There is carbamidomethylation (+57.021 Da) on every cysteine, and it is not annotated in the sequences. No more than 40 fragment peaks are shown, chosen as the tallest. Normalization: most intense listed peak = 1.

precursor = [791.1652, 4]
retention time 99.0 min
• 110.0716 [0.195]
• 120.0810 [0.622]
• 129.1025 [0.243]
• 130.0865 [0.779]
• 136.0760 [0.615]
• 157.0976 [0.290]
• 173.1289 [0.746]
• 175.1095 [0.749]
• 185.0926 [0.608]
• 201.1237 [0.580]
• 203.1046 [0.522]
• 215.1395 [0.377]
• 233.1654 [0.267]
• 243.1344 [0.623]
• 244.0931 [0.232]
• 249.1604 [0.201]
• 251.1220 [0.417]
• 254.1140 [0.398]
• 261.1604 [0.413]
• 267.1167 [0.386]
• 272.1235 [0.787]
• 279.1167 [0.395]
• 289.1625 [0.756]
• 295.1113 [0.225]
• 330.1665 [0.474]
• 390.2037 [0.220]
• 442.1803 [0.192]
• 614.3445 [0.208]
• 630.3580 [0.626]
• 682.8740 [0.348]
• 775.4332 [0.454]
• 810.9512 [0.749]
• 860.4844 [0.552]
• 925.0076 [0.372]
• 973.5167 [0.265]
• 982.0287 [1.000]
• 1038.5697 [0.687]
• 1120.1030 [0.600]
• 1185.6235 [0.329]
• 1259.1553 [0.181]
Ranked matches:
1. TTSLELFMYLNEVAGKHGVGRIDIVENR (99%)
Modified residues: none; Molecular formula: C139H225N39O43S; Precursor mass error: -0.7 ppm; Intensity explained: 93%; Protein: Argininosuccinate synthase (Ass1, P16460); Residues: 245-272; Protein's organism: Mus musculus; Measured neutral mass: 3160.632 Da; Residues whose order the peaks leave open: S3-L6, G15-K16, G18-D23, I24-E26, N27-R28
Explained peaks:
- 982.0287: y18^2+
- 272.1235: b3-H2O
- 289.1625: y2
- 175.1095: a2
- 810.9512: y15^2+
- 173.1289: internal SL-CO
- 1038.5697: y19^2+
- 630.3580: y5
- 243.1344: internal LE
- 120.0810: imm F
- 136.0760: imm Y
- 185.0926: b2-H2O
- 1120.1030: y20^2+
- 201.1237: internal SL
- 860.4844: y16^2+
- 203.1046: b2
- 330.1665: internal SLE
- 775.4332: y14^2+
- 251.1220: internal FM-CO
- 261.1604: internal LF
- 279.1167: internal FM
- 267.1167: internal MY-CO
- 215.1395: internal LE-CO
- 925.0076: y17^2+
- 682.8740: y12^2+
- 1185.6235: y21^2+
- 157.0976: internal GV
- 233.1654: internal LF-CO
- 973.5167: y18-NH3^2+
- 129.1025: internal GV-CO
- 244.0931: internal NE
- 295.1113: internal MY
- 390.2037: internal ELF
- 614.3445: y11^2+
- 110.0716: imm H
- 442.1803: internal FMY
- 1259.1553: y22^2+

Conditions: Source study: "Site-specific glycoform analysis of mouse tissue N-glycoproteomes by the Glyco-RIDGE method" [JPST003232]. Source organism: Mus musculus. Sample conditions: material: liver. Proteins were cut into peptides with trypsin. Note that the instrument was LTQ Orbitrap Velos.